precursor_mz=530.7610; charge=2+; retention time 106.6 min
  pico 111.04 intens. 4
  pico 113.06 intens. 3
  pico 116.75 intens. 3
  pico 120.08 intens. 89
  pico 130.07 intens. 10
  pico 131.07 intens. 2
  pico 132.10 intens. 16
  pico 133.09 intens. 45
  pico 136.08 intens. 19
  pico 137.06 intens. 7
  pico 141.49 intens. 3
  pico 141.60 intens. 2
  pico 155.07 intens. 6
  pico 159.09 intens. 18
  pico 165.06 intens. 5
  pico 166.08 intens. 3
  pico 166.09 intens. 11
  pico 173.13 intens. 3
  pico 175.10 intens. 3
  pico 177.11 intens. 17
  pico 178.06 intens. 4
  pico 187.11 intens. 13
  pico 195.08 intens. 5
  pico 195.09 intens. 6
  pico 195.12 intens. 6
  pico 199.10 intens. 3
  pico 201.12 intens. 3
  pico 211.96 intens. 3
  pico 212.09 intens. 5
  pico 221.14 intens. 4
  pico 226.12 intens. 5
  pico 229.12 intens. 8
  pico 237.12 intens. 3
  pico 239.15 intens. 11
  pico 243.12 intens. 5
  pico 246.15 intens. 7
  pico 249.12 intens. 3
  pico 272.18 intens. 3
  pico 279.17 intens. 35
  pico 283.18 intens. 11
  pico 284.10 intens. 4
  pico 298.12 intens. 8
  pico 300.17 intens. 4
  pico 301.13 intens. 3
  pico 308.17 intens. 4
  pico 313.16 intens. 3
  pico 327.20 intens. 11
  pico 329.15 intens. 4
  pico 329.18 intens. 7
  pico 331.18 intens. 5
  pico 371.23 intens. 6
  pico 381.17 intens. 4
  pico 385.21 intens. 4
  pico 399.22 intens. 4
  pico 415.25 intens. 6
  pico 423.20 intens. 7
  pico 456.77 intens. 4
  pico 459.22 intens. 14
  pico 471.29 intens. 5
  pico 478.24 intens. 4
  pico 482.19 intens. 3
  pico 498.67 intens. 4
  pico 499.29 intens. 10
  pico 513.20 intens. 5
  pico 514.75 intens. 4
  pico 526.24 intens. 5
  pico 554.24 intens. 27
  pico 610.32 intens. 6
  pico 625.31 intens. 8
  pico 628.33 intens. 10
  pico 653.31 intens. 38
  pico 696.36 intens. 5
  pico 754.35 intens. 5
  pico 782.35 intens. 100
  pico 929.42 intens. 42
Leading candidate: GHLDMVEFL
Probability correct: 0.99
Theoretical neutral mass: 1059.5059 Da
Explained intensity: 49%
Bond coverage: 7 of 8
Order not shown by the fragments: G1-H2
Fragment matches:
mz,ion
132.10,y1
279.17,y2
195.09,b2
308.17,b3
423.20,b4
554.24,b5
653.31,b6
782.35,b7
929.42,b8
526.24,a5
625.31,a6
201.12,internal-LD-CO
229.12,internal-LD
120.08,imm F

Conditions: Sample organism: Homo sapiens. Sample conditions: material: primary tumor tissue (colon); clinical group: colorectal adenocarcinoma; extract: HLA class I peptides (W6/32 immunoprecipitation). No protease was used to prepare these peptides. The experiment used Orbitrap Ascend as its mass spectrometer.